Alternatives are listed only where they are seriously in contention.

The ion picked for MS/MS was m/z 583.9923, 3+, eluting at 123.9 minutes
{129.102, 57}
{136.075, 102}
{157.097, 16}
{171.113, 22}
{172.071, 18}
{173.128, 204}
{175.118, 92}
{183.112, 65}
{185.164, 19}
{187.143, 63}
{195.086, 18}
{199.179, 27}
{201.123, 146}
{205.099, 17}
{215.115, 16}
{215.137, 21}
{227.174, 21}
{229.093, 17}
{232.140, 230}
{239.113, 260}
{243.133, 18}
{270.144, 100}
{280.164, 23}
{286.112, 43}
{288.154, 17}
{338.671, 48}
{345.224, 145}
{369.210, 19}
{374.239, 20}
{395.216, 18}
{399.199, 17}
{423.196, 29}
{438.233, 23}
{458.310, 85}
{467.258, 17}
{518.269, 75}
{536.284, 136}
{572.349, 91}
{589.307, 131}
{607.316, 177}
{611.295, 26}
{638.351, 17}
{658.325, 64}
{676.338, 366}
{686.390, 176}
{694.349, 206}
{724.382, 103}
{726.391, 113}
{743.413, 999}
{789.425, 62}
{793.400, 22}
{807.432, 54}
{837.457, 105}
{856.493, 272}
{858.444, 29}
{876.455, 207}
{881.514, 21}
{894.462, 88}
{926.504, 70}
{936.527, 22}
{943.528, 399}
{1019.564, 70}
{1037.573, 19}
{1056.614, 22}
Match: HTPSLASLSLGNNLLGR (99%)
PTMs: none; Chemical formula: C75H128N24O24; Mass error: +1.0 ppm; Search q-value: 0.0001
Matched peaks: 175.118 = y(1); 232.140 = y(2); 345.224 = y(3); 458.310 = y(4); 572.349 = y(5); 686.390 = y(6); 743.413 = y(7); 856.493 = y(8); 943.528 = y(9); 1056.614 = y(10); 239.113 = b(2); 423.196 = b(4); 536.284 = b(5); 607.316 = b(6); 694.349 = b(7); 807.432 = b(8); 894.462 = b(9); 215.115 = y(2)-NH3; 726.391 = y(7)-NH3; 926.504 = y(9)-NH3; 518.269 = b(5)-H2O; 589.307 = b(6)-H2O; 676.338 = b(7)-H2O; 338.671 = b(7)-H2O²⁺; 789.425 = b(8)-H2O; 395.216 = b(8)-H2O²⁺; 876.455 = b(9)-H2O; 171.113 = int(LG); 172.071 = int(GN); 173.128 = int(SL-CO); 183.112 = int(SL-H2O); 199.179 = int(LL-CO); 201.123 = int(SL); 227.174 = int(LL); 229.093 = int(NN); 270.144 = int(SLS-H2O); 286.112 = int(GNN); 288.154 = int(SLS); 369.210 = int(PSLA); 399.199 = int(LGNN)

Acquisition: The enzyme used for digestion was trypsin. The peptides were measured on Q Exactive Plus.